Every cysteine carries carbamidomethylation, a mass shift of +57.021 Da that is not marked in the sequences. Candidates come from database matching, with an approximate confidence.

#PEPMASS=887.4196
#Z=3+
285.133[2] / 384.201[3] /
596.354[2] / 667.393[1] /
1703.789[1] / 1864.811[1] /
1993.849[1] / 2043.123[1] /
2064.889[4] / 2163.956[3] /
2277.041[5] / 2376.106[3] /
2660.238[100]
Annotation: 1864.811 (y16); 1993.849 (y17 +E); 2064.889 (y18 +A); 2163.956 (y19 +V); 2277.041 (y20 +I); 2376.106 (y21 +V); 285.133 (b2 +FH); 384.201 (b3 +V); 596.354 (b5 +IV); 667.393 (b6 +A); 2660.238 (parent)
Candidates, best first:
1. FHVIVAECAPFCQGHEM(+15.99)AVNLSK - 90%
Precursor mass error: +0.9 ppm; Explained intensity: 98%; Bond coverage: 6 of 22; Protein match: Translation initiation factor eIF2B subunit beta (Eif2b2, Q99LD9); Position in protein: 187-209; Measured neutral mass: 2659.237 Da

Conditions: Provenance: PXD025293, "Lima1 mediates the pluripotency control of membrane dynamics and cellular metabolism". The analysed material came from Mus musculus. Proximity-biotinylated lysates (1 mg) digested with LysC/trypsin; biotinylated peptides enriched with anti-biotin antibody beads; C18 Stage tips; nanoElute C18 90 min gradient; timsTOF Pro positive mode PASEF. Sample conditions: treatment: proximity-dependent biotinylation of Lima1 interactors; extract: anti-biotin antibody enrichment of biotinylated peptides. The proteins were cleaved with trypsin. These spectra were measured on timsTOF Pro. Charge deconvolution was applied to those fragments whose charge was readable.